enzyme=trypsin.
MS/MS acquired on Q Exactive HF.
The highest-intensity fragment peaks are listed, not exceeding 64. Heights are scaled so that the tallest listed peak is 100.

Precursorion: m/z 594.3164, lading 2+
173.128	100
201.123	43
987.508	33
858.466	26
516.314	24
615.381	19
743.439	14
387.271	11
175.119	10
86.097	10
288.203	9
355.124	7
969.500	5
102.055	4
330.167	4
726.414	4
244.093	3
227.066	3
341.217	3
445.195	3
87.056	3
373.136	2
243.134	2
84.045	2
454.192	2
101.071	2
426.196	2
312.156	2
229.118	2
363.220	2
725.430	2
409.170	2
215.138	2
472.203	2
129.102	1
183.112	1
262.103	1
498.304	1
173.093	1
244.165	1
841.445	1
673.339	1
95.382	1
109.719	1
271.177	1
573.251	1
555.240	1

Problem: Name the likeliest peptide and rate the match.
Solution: SLEDQVEVLR
Certainty: secure

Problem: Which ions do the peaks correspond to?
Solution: 84.045 = imm E-H2O; 86.097 = imm L/I; 101.071 = imm Q; 102.055 = imm E; 173.128 = a2; 175.119 = y1; 183.112 = b2-H2O; 201.123 = b2; 215.138 = internal-LE-CO; 229.118 = internal-VE; 243.134 = internal-LE; 244.093 = internal-DQ; 271.177 = y2-NH3; 288.203 = y2; 312.156 = b3-H2O; 330.167 = b3; 355.124 = internal-EDQ-H2O; 363.220 = y6-H2O++; 373.136 = internal-EDQ; 387.271 = y3; 445.195 = b4; 472.203 = internal-EDQV; 498.304 = y4-H2O; 516.314 = y4; 555.240 = b5-H2O; 573.251 = b5; 615.381 = y5; 725.430 = y6-H2O; 726.414 = y6-NH3; 743.439 = y6; 841.445 = y7-NH3; 858.466 = y7; 969.500 = y8-H2O; 987.508 = y8

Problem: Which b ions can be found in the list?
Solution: b2, b3, b4 and b5.

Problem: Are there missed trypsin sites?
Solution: No.

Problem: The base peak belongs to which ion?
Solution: That peak, m/z 173.128, is a2: the first 2 residues (SL), charge 1+, minus CO.

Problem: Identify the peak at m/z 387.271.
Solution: The ion y3 gives the peak at m/z 387.271; it corresponds to the last 3 residues (VLR), charge 1+.